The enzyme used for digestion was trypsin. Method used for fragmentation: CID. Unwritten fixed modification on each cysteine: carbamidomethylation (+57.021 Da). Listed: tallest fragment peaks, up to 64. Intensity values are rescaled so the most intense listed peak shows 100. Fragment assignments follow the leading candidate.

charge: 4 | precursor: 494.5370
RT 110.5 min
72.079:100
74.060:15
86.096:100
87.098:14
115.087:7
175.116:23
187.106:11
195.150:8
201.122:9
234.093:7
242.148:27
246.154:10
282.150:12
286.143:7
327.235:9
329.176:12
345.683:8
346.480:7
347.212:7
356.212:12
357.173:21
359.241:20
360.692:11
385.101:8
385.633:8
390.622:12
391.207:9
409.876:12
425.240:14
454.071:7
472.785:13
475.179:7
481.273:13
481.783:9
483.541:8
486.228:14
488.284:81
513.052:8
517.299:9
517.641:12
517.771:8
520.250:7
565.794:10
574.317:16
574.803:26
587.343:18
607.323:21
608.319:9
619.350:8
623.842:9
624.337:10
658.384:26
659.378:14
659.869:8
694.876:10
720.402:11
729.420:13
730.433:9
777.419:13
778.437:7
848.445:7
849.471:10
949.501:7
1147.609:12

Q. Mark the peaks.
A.
- 175.116: y1 +R
- 246.154: y2 +A
- 359.241: y3 +L
- 488.284: y4 +E
- 587.343: y5 +V
- 658.384: y6 +A
- 729.420: y7 +A
- 607.323: b6
- 720.402: b7 +L
- 777.419: b8 +G
- 848.445: b9 +A
- 481.273: b10++ +L
- 1147.609: b12 +AD
- 574.317: b12++
- 623.842: b13++ +V
- 694.876: b15++ +AA
- 356.212: y7-H2O++
- 619.350: y13-H2O++
- 74.060: a1
- 242.148: LGA internal
- 357.173: ADVA internal
- 72.079: immonium V
- 86.096: immonium L/I
- 87.098: immonium L/I iso1

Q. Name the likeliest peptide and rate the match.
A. TPHGTLLGALADVAAVELAR
How sure: very likely
Close rivals: nothing close

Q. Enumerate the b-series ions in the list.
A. b6, b7, b8, b9, b10, b12, b13 and b15.

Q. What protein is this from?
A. Acetyl-CoA acetyltransferase (yqeF, I3RAB8), residues 12 to 31.